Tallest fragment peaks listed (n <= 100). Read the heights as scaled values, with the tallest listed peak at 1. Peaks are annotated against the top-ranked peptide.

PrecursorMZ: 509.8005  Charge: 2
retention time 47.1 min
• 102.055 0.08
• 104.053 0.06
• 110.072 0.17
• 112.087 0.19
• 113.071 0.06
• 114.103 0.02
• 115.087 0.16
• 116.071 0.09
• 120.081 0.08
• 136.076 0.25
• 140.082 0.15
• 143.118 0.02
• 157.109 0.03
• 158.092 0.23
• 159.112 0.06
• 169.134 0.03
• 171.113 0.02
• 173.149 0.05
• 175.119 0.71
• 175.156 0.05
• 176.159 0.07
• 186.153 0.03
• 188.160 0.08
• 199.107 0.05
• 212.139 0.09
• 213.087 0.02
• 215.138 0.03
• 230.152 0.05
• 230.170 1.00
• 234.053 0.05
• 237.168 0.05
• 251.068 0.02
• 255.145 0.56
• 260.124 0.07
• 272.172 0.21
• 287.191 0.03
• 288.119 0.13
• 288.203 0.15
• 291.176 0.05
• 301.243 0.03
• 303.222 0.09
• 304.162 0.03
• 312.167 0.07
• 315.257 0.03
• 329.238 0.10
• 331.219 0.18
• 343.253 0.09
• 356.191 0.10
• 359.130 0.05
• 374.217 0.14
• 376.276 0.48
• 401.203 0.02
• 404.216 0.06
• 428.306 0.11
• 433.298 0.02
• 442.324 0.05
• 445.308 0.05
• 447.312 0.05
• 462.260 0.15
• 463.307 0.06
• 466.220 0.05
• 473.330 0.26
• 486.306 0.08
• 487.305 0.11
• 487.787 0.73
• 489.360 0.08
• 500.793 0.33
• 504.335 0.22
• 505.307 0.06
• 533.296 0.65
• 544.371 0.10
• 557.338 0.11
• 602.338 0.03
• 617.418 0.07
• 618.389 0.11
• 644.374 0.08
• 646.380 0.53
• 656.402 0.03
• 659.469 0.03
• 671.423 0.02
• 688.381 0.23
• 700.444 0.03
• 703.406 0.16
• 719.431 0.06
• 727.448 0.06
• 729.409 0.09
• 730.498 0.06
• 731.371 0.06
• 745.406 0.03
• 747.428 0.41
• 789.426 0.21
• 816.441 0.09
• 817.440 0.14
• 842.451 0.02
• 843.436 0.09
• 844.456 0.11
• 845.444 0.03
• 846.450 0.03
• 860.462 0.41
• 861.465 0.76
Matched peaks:
mz,ion
175.119,y1
272.172,y2
486.306,y4
557.338,y5
688.381,y6
331.219,b1
462.260,b2
533.296,b3
646.380,b4
747.428,b5
157.109,y1-18
158.092,y1-17
255.145,y2-17
356.191,y3-17
303.222,a1
505.307,a3
618.389,a4
719.431,a5
500.793,precursor-18^2+
104.053,M immonium
112.087,R-17 immonium
230.170,intact tag
Ranking:
1. [+229.1629]-TMAITPR (0.98)
Chemical formula: C41[13C]4H80N11[15N]O12S
Calculated mass: 1017.5844 Da
Mass error: +2.0 ppm
Matched intensity: 43%
Source protein: Cytoplasmic dynein 1 heavy chain 1 (Dync1h1, Q9JHU4)
Organism: Mus musculus
Measured neutral mass: 1017.586 Da
Stretches of unproven order: none

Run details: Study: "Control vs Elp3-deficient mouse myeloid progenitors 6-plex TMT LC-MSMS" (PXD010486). Species sampled: Mus musculus. The sample: material: bone marrow myeloid progenitor cells (Lineage- Sca1- Kit+); genotypes mixed: control (Elp3 floxed) and Elp3-deficient (Elp3 floxed vav-iCre), 3 each. The protease here was trypsin. Acquired on Q Exactive.